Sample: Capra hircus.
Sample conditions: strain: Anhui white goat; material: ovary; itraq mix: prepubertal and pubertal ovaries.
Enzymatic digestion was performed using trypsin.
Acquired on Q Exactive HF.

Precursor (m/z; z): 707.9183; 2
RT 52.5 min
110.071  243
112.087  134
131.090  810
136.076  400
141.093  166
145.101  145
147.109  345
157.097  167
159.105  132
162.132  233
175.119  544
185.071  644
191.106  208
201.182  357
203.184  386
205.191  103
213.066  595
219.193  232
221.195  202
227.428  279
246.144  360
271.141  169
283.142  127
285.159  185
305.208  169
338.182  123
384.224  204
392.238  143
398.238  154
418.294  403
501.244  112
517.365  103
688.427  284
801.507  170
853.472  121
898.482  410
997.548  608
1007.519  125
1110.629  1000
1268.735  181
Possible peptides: {"(itraq8)-IVGNLLYYR": 0.99}
Chemical formula: C60[13C]7H107N16[15N]O16
Precursor mass error: -4.7 ppm
Explained intensity: 33%
Bonds covered: 7 of 8
Explained peaks: 175.119 = y1, 338.182 = y2, 501.244 = y3, 898.482 = y7, 997.548 = y8, 418.294 = b1, 517.365 = b2, 688.427 = b4, 801.507 = b5, 271.141 = int(VGN), 384.224 = int(VGNL), 398.238 = int(GNLL), 112.087 = immonium R-NH3, 136.076 = immonium Y